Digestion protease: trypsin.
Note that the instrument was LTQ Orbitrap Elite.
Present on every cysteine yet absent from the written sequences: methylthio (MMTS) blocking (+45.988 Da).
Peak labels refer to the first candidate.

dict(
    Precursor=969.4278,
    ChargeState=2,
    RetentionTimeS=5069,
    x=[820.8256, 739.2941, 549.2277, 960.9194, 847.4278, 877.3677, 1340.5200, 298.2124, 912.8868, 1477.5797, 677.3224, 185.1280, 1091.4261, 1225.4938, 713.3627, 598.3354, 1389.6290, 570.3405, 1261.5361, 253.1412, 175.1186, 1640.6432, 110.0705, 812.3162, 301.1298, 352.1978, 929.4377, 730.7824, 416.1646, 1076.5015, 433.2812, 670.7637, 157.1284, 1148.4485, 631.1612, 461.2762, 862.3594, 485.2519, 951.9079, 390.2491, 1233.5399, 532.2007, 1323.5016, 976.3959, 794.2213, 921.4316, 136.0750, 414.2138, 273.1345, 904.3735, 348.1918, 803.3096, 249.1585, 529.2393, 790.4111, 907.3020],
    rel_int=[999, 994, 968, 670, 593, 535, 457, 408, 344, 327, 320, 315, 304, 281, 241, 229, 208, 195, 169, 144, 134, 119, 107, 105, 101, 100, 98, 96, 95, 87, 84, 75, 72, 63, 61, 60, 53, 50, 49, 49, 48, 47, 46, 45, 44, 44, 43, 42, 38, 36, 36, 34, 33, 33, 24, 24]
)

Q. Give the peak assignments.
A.
y1 175.12
y4 549.23
y5 677.32
y6 790.41
y7 847.43
y9 1076.50
y10 1225.49
y11 1340.52
y11^2+ 670.76
y12 1477.58
y12^2+ 739.29
y13 1640.64
y13^2+ 820.83
y14^2+ 877.37
y15^2+ 912.89
b2 185.13
b3 298.21
b4 461.28
b5 598.34
b6 713.36
b7 862.36
b8 976.40
b9 1091.43
b10 1148.45
b11 1261.54
b12 1389.63
y4-NH3 532.20
y11-NH3 1323.50
y12-NH3^2+ 730.78
y13-NH3^2+ 812.32
y15-NH3^2+ 904.37
a4 433.28
a5 570.34
a11 1233.54
prec-NH3^2+ 960.92
int. YH-CO 273.13
int. YH 301.13
int. AIY 348.19
int. IYH 414.21
int. AIYH 485.25
int. IYHD 529.24
immonium H 110.07
immonium Y 136.08

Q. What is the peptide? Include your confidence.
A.
* IAIYHDCNDGIKPCQR (confident)

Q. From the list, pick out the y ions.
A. y1, y4, y5, y6, y7, y9, y10, y11, y12, y13, y14 and y15.

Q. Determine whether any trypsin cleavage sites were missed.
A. Missed sites: 0.

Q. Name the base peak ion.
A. That's y13^2+ at m/z 820.8256, in other words the last 13 residues (YHDCNDGIKPCQR), charge 2+.

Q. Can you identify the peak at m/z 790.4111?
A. Ion y6 is the peak at m/z 790.4111: the last 6 residues (IKPCQR), charge 1+.